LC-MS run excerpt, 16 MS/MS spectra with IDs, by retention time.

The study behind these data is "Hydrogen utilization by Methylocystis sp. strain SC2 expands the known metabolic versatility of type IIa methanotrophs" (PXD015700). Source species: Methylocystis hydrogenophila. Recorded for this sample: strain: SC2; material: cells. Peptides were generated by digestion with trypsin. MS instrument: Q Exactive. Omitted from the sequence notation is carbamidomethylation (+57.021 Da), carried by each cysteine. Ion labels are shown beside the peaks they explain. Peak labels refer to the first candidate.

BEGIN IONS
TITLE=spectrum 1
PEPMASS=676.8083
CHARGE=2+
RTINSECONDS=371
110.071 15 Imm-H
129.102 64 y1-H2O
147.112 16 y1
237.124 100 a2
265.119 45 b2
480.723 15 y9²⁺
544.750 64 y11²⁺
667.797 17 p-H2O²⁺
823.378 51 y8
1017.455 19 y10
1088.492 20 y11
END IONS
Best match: TYAGHSTASESNK [0.90]

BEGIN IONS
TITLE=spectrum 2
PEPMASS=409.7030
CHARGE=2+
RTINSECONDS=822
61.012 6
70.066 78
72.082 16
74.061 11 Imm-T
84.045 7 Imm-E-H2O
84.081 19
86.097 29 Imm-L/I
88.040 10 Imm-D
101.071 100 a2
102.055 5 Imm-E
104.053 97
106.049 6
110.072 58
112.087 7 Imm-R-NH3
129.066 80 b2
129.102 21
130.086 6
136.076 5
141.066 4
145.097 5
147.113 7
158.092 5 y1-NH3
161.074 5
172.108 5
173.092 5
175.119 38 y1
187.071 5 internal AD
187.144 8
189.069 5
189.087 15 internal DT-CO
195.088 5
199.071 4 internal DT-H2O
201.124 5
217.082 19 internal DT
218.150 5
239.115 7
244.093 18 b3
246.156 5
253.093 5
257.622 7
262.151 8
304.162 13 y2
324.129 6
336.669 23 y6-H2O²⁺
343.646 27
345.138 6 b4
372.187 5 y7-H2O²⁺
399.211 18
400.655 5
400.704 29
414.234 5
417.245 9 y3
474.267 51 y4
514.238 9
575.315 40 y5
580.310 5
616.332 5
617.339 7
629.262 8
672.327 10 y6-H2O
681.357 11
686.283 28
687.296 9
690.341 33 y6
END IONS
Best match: GADTGIER [0.99]

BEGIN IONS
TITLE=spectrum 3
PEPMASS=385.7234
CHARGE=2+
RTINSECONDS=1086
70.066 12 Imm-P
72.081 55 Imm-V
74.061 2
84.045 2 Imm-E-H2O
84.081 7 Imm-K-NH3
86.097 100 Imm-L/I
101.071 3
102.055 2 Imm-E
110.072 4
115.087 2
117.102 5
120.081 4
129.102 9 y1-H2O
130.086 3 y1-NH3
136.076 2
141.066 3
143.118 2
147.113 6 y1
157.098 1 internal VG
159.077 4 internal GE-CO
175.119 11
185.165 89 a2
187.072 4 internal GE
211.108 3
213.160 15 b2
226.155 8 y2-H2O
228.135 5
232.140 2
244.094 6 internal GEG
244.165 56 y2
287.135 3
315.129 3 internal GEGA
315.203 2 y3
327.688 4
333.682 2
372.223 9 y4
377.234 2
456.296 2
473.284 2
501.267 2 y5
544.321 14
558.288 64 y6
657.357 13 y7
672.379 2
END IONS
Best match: LVGEGAPK [0.99]

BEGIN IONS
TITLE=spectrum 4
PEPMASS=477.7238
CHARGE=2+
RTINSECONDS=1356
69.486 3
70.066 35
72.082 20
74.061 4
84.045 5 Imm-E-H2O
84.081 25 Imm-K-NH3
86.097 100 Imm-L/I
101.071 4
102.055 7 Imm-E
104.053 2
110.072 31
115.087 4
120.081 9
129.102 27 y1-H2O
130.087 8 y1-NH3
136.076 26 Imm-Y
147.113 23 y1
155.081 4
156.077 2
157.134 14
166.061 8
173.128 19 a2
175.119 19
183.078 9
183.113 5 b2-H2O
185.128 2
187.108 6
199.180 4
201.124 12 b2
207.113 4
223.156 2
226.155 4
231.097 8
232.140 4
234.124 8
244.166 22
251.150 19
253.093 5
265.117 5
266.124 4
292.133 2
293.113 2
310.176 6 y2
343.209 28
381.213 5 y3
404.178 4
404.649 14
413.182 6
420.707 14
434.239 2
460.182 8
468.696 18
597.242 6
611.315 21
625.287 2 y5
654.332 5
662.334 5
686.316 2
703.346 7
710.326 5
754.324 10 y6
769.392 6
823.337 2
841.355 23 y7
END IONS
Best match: LSEEDAYK [0.99]

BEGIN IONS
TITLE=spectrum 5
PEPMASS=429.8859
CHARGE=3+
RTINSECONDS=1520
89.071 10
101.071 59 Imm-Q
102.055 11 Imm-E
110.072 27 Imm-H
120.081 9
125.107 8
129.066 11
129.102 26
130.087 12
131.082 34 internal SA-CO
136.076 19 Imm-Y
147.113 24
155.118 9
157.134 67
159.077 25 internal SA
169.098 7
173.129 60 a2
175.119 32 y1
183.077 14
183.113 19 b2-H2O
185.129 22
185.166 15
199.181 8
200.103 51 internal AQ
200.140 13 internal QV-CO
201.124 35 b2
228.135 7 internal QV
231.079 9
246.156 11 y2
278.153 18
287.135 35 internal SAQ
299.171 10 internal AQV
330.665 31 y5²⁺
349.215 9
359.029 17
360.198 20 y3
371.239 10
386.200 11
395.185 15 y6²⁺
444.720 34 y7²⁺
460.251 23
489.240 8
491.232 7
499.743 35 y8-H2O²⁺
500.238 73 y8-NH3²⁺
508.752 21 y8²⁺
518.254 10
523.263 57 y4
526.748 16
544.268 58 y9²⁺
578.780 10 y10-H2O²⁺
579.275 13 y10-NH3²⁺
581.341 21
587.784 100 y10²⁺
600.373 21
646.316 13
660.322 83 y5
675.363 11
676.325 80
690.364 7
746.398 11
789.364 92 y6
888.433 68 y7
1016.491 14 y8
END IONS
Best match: LSAQVEHYNAR [0.99]

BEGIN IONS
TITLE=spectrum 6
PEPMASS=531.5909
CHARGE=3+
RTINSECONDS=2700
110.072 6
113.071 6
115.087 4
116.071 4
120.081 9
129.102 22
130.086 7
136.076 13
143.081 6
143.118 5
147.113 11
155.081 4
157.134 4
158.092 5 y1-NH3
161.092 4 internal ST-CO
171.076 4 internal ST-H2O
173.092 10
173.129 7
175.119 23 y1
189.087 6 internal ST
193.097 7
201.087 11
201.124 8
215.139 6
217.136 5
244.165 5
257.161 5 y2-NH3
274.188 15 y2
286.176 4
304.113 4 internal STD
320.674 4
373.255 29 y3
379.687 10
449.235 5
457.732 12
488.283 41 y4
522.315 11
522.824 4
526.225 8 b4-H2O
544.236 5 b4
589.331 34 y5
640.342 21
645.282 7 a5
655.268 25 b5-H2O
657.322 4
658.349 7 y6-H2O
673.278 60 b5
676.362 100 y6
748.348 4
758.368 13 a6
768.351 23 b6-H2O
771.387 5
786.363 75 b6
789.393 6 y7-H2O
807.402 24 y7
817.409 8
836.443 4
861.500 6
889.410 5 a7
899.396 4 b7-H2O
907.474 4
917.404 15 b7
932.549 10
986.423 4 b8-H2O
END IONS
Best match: EEREELMSTDVVR [0.99]

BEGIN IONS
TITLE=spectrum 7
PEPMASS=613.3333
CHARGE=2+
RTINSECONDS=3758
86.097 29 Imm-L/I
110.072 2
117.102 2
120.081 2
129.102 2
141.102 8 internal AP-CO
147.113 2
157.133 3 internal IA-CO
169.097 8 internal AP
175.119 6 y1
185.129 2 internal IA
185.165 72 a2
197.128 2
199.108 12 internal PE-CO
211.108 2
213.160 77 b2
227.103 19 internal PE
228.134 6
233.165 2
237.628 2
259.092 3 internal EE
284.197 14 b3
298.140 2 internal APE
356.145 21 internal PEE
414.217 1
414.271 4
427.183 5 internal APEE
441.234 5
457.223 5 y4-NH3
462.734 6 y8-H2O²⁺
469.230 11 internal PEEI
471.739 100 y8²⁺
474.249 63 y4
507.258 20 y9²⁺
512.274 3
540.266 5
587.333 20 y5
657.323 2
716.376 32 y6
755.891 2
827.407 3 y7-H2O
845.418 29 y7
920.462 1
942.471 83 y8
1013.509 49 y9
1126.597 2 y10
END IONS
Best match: VIAPEEIPMAR [0.99]

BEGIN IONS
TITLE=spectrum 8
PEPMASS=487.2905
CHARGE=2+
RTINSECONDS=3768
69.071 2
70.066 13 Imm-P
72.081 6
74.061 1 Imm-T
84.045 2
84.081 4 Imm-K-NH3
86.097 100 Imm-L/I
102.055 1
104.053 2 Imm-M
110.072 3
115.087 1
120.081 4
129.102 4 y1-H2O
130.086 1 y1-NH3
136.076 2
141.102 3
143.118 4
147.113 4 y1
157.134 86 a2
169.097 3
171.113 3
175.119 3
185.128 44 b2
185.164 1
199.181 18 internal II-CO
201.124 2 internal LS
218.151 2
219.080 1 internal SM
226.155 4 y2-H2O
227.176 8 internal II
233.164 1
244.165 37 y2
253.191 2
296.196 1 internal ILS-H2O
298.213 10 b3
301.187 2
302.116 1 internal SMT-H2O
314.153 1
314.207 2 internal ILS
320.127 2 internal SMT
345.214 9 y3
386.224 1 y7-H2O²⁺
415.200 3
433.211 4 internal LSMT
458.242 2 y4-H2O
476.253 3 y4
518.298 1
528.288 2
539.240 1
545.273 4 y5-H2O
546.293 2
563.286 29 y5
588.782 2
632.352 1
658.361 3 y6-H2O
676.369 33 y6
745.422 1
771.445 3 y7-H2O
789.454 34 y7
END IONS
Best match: AIILSMTPK [0.99]

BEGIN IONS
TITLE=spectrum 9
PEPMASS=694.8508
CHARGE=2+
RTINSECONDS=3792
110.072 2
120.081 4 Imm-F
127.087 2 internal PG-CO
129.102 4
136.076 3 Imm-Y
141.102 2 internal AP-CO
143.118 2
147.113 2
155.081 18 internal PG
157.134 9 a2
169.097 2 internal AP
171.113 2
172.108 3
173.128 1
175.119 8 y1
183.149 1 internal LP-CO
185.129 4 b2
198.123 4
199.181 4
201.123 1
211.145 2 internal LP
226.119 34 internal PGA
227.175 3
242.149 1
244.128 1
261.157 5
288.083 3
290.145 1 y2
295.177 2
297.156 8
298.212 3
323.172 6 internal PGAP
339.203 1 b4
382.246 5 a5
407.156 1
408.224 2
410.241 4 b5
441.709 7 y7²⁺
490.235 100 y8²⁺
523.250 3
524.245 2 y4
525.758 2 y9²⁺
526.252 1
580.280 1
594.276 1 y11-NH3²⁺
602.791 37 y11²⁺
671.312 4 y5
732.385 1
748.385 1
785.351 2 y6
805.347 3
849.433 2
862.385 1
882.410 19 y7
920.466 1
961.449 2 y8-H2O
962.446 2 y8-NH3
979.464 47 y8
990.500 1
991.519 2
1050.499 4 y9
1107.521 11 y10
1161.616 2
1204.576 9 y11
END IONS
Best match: ALPGAPPNFAYDR [0.99]

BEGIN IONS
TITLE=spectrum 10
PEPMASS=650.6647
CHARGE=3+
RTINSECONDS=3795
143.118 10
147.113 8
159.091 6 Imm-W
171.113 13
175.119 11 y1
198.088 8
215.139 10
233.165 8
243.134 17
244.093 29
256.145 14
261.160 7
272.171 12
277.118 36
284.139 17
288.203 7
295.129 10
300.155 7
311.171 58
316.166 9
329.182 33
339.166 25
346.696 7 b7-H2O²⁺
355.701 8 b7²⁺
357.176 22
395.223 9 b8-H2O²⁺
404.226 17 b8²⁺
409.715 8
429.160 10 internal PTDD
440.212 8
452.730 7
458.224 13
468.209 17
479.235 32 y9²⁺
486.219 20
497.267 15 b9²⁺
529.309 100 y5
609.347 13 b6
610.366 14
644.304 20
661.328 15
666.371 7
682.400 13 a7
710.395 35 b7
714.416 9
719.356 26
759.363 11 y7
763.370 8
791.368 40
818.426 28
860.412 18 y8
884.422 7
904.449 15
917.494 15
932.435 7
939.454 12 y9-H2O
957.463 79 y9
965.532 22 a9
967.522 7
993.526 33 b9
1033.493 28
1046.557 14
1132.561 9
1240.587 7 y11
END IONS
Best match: GRPGIQTPWPTDDPGLSR [0.90]

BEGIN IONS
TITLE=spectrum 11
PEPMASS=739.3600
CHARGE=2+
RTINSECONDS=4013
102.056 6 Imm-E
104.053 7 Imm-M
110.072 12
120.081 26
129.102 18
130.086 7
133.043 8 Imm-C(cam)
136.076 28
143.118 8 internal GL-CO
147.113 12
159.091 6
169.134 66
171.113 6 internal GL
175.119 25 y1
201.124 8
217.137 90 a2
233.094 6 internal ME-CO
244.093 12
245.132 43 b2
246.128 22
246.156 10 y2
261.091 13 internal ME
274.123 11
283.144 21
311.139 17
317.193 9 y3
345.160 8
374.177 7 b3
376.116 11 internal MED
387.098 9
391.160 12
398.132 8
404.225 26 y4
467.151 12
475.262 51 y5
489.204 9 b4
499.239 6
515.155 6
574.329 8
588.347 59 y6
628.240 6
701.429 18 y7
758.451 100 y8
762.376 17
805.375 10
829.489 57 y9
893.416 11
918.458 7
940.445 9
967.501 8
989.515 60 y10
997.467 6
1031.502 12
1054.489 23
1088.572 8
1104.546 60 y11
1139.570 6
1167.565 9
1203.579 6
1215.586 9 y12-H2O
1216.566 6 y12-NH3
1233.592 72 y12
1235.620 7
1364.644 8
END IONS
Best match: LMEDCAGLLASAAR [0.99]

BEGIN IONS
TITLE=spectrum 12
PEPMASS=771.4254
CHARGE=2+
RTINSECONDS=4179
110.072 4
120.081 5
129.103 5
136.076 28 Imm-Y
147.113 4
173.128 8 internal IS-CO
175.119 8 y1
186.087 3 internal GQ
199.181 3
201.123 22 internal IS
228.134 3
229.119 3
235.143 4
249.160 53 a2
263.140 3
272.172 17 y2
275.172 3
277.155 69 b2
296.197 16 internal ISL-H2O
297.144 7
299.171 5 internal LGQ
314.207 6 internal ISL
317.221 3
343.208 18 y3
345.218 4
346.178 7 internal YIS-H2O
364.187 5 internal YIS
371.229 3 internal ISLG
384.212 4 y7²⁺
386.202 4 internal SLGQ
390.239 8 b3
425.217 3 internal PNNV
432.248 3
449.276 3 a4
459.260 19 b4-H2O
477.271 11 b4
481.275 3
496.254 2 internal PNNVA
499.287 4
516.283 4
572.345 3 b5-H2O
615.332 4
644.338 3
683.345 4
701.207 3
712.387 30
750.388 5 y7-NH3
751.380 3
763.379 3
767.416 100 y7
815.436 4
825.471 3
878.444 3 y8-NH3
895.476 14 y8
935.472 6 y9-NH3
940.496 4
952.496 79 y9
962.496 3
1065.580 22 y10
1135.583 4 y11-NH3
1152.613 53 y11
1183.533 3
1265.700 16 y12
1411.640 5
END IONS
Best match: LYISLGQPNNVAPR [0.99]

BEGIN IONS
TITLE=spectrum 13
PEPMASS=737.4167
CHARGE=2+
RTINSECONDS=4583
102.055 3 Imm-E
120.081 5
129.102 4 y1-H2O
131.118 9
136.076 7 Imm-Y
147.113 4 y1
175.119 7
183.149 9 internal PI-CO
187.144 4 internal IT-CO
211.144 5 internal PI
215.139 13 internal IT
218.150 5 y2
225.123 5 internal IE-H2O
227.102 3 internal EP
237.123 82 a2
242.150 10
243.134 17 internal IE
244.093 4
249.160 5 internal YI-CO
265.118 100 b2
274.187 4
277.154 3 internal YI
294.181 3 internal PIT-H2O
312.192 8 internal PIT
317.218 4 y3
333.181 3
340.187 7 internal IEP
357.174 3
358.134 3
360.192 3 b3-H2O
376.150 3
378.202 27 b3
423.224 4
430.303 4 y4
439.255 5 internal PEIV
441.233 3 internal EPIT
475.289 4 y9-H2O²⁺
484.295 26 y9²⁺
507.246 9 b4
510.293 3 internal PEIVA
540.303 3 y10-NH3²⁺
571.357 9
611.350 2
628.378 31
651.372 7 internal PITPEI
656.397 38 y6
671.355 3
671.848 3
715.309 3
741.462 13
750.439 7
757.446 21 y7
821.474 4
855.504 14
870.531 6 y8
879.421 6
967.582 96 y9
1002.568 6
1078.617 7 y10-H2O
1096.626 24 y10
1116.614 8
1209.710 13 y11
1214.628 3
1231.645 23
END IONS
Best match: TYIEPITPEIVAK [0.90]
Probably co-isolated: IQDNFNLGPSLVR, charge 2, m/z 736.90; its peaks: 175.119 (y1), 242.150 (b2), 274.187 (y2), 571.357 (y5), 628.378 (y6), 741.462 (y7), 855.504 (y8), 1002.568 (y9), 1116.614 (y10), 1231.645 (y11)

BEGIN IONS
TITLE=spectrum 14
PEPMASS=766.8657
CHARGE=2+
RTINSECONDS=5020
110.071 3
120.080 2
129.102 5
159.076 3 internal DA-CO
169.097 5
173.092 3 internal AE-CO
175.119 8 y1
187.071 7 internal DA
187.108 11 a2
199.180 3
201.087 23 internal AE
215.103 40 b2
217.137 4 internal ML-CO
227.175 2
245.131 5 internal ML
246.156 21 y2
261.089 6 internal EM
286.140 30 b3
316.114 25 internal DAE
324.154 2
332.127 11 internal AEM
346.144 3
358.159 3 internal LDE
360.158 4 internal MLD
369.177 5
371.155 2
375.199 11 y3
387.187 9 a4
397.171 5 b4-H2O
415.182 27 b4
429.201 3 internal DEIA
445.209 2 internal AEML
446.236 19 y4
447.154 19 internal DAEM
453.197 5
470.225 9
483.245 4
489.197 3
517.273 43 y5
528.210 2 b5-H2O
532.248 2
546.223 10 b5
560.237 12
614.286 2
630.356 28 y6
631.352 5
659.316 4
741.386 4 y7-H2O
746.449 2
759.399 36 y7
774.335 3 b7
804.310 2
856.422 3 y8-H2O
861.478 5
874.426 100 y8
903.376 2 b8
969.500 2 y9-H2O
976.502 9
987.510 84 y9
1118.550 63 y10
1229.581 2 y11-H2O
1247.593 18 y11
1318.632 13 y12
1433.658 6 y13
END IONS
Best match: VDAEMLDEIAAEAR [0.99]

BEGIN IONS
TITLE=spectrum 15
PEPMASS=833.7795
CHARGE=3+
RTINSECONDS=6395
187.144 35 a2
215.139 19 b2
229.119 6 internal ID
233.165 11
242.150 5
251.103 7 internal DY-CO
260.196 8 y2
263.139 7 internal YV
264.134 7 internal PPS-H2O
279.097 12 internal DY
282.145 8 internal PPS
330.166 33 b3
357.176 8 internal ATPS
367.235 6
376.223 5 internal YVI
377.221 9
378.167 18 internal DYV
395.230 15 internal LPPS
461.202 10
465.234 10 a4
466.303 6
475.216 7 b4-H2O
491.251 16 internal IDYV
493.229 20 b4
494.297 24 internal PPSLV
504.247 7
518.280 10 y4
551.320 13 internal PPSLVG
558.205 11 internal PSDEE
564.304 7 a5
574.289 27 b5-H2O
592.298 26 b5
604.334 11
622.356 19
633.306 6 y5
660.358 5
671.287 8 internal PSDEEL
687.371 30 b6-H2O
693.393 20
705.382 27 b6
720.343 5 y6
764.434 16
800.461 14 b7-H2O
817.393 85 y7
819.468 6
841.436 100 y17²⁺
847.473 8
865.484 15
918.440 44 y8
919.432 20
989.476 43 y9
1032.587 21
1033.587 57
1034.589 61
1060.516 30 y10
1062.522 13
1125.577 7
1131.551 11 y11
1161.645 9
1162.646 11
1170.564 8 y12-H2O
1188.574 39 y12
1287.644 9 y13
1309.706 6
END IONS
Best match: TIDYVILPPSLVGAAATPSDEELK [0.99]

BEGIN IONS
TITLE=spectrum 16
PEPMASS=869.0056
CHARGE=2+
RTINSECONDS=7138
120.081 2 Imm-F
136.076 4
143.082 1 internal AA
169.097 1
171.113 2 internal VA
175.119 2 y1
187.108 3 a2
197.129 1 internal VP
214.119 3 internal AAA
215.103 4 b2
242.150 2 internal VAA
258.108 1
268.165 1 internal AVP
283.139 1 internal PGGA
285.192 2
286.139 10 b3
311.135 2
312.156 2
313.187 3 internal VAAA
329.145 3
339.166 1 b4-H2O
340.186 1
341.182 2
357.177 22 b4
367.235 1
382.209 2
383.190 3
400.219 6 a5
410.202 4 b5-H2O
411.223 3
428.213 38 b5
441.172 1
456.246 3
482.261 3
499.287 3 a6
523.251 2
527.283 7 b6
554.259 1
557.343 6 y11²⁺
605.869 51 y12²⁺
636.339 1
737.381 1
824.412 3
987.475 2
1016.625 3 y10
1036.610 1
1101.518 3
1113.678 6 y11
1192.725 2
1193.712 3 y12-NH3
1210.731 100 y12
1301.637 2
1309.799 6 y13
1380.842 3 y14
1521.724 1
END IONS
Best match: DVAAAVPPGGAALFLLVR [0.90]